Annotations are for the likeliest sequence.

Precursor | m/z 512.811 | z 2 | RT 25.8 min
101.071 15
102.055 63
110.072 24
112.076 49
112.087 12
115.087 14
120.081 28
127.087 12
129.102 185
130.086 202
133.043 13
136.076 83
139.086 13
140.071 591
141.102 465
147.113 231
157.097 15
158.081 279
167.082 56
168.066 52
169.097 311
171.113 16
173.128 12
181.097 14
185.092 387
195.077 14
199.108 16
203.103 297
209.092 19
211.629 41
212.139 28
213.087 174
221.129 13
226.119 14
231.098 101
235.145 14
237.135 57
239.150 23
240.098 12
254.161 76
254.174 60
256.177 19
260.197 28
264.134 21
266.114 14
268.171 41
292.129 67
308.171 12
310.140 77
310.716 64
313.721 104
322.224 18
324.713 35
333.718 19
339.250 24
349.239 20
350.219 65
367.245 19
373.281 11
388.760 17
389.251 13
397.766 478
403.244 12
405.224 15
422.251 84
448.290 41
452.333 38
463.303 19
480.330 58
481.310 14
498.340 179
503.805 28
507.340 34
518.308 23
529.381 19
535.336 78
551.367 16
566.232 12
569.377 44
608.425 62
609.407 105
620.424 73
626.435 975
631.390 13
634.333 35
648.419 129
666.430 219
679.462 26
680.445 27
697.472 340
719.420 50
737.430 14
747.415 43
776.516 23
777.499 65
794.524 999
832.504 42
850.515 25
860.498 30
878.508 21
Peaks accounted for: {"y1": 147.113, "y2": 260.197, "y3": 373.281, "y4": 529.381, "y5": 626.435, "y5^2": 313.721, "y6": 697.472, "y6^2": 349.239, "y7": 794.524, "y7^2": 397.766, "y8^2": 448.290, "b2": 231.098, "b8": 878.508, "y1-H2O": 129.102, "y1-NH3": 130.086, "y5-NH3": 609.407, "y6-NH3": 680.445, "y7-NH3": 777.499, "y7-NH3^2": 389.251, "b2-H2O": 213.087, "b3-H2O": 310.140, "b6-H2O": 634.333, "b7-H2O": 747.415, "b8-H2O": 860.498, "a1": 102.055, "a2": 203.103, "a8": 850.515, "p-H2O^2": 503.805, "internal-PA-CO": 141.102, "internal-PA": 169.097, "internal-TP-CO": 171.113, "internal-TP-H2O": 181.097, "internal-TP": 199.108, "internal-PR": 254.161, "internal-PRI": 367.245, "internal-PAPR": 422.251, "internal-PRII": 480.330, "internal-PAPRI": 535.336, "internal-PAPRII": 648.419, "imm R-NH3": 112.087}
Matches:
1. ETPAPRIIK | near certain, 99%
PTMs: none; Theoretical neutral mass: 1023.6077 Da; Explained intensity: 65%; Bonds covered: 8 of 8; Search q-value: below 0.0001; Precursor neutral mass: 1023.607 Da; Residues whose order the peaks leave open: none

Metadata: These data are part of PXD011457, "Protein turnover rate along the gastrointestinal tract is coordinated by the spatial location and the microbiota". The sample under study is from Mus musculus. Sample details: fraction: SAX fraction pH 11. Digestion was done with trypsin. Fragmentation = HCD.